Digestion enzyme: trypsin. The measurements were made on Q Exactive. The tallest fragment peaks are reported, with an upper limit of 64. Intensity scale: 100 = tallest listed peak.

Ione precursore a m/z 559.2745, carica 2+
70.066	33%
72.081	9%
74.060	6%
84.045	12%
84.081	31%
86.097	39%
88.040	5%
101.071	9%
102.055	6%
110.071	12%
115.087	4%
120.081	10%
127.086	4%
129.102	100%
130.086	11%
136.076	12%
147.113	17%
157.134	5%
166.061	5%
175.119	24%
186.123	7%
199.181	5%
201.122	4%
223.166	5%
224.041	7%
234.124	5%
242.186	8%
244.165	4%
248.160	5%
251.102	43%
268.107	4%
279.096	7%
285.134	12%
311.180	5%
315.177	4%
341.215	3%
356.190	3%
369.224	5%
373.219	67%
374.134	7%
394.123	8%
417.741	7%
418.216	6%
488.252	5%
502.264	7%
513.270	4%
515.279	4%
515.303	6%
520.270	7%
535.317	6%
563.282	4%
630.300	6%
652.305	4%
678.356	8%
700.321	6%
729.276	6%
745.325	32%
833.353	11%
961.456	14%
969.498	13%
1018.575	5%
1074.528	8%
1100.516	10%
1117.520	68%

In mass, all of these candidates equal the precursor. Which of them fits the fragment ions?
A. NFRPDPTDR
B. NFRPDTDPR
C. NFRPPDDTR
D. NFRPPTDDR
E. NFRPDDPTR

Option E, NFRPDDPTR. Matching the b and y ions to the spectrum gives 6 for A, 6 for B, 4 for C, 4 for D and 8 for E.

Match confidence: 95%
Fragment ions: 373.219 = y3; 70.066 = immonium P; 745.325 = b6; 175.119 = y1; 120.081 = immonium F; 74.060 = immonium T; 630.300 = b5; 700.321 = y6; 418.216 = b3; 88.040 = immonium D; 488.252 = y4; 234.124 = a2; 515.279 = b4; 356.190 = y3-NH3